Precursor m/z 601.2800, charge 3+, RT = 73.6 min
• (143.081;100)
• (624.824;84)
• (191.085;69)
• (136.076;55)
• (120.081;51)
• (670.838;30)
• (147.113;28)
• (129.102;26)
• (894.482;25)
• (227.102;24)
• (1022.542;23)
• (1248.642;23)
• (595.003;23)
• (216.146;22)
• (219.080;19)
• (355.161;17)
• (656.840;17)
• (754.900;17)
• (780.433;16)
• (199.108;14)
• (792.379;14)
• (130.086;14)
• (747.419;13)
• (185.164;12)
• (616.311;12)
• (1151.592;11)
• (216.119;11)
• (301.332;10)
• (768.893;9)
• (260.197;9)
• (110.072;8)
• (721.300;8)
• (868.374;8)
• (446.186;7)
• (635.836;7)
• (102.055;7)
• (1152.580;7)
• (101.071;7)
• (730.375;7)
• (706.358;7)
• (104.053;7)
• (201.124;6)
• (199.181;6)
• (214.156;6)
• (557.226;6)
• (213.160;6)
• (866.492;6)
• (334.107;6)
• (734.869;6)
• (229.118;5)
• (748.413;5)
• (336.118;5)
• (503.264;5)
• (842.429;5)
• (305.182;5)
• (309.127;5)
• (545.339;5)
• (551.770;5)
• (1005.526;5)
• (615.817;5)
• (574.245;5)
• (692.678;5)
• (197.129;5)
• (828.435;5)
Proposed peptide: SMDGYPEQFCVRIEK, probability 0.99
PTMs: none | Error: +0.4 ppm | Matched intensity: 59% | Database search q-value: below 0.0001 | From protein: Leucine-rich repeat-containing protein 7 (Lrrc7, Q80TE7) | Organism: Mus musculus | Neutral mass: 1800.818 Da | Order taken from the database: S1-M2, C10-V11, R12-E14
Fragment annotation: y1 = 147.113; y4 = 545.339; y6 = 747.419; y7 = 894.482; y8 = 1022.542; y9 = 1151.592; y10 = 1248.642; y10²⁺ = 624.824; y11²⁺ = 706.358; y12²⁺ = 734.869; y13²⁺ = 792.379; b2 = 219.080; b3 = 334.107; y1-H2O = 129.102; y1-NH3 = 130.086; y8-NH3 = 1005.526; y8-NH3²⁺ = 503.264; y10-H2O²⁺ = 615.817; y10-NH3²⁺ = 616.311; a2 = 191.085; internal PE-CO = 199.108; internal PE = 227.102; internal DGY = 336.118; internal PEQ = 355.161; Q immonium = 101.071; E immonium = 102.055; M immonium = 104.053; F immonium = 120.081; Y immonium = 136.076

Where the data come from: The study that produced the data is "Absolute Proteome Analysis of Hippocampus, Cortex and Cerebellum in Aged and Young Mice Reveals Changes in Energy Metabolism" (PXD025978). The specimen is from Mus musculus. Brain regions lysed in SDS; MED FASP digestion with LysC then trypsin without cysteine alkylation; LC-MS/MS on Q Exactive HF; MaxQuant analysis with total protein approach quantification. Peptides were generated by digestion with trypsin. The spectra come from Q Exactive HF, and fragmentation was by HCD.